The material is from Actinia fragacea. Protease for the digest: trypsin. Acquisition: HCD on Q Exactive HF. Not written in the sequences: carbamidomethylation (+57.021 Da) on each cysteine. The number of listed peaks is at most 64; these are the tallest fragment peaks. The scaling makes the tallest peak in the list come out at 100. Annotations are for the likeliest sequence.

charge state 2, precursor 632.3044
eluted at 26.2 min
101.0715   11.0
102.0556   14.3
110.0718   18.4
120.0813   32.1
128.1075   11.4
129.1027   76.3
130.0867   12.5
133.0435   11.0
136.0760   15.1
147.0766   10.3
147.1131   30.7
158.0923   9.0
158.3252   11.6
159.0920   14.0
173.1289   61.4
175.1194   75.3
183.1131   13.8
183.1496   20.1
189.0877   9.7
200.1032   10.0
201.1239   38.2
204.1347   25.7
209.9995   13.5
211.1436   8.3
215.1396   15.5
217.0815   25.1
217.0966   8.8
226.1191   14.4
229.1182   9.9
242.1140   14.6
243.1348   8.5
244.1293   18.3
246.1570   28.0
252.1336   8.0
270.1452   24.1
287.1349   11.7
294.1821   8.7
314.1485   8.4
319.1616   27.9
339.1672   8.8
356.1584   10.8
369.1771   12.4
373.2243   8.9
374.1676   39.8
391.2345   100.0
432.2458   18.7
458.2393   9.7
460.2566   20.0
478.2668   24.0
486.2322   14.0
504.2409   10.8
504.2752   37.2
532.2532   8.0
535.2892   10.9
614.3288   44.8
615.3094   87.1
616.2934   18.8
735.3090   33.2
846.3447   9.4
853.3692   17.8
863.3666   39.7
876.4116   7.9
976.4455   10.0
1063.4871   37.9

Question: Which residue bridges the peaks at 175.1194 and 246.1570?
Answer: The spacing comes out at 71.0376. That corresponds to alanine (A), residue mass 71.0371.

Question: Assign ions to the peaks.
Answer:
175.1194 → y1
246.1570 → y2
735.3090 → y6
863.3666 → y7
976.4455 → y8
1063.4871 → y9
532.2532 → y9^2
201.1239 → b2
158.0923 → y1-17
846.3447 → y7-17
183.1131 → b2-18
270.1452 → b3-18
173.1289 → a2
101.0715 → imm. Q
102.0556 → imm. E

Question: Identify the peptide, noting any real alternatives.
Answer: VTSIQNEMDAR, probability 99%

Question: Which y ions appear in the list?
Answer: y1, y2, y6, y7, y8 and y9.

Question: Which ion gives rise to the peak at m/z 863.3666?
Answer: The ion y7 gives the peak at m/z 863.3666; it corresponds to the last 7 residues (QNEMDAR), charge 1+.

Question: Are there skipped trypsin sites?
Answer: It has none.

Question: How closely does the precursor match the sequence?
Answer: m/z (calc) = 632.3035; error = +1.4 ppm.